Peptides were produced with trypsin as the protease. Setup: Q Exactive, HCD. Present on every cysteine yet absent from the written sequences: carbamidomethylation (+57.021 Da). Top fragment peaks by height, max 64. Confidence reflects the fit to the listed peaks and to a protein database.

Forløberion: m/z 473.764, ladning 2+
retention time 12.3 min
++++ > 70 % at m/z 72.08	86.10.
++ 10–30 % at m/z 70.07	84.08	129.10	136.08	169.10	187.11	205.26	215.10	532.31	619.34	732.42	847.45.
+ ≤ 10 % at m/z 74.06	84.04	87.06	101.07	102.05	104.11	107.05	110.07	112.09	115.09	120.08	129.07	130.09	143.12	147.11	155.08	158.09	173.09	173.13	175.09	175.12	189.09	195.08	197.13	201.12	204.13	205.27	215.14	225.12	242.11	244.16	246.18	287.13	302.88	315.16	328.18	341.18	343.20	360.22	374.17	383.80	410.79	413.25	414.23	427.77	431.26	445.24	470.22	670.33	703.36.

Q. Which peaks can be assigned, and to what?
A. y1 at 147.11, y2 at 246.18, y3 at 360.22, y4 at 431.26, y5 at 532.31, y6 at 619.34, y7 at 732.42, y8 at 847.45, b2 at 215.10, b3 at 328.18, y1-H2O at 129.10, y1-NH3 at 130.09, y3-NH3 at 343.20, y4-NH3 at 414.23, a2 at 187.11, int TA-H2O at 155.08, int TA at 173.09, int LS-CO at 173.13, int ST at 189.09, int LS at 201.12, int TAN at 287.13, int STAN at 374.17, imm V at 72.08, imm T at 74.06, imm K-NH3 at 84.08, imm L/I at 86.10, imm N at 87.06

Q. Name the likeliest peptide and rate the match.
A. VDLSTANVK (99%)

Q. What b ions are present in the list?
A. b2 and b3.

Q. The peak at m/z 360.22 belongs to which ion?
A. The ion y3 gives the peak at m/z 360.22; it corresponds to the last 3 residues (NVK), charge 1+.

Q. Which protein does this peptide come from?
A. Small ribosomal subunit protein mS31 (Mrps31, Q61733), residues 97 to 105.

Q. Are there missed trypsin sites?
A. Missed cleavages: none.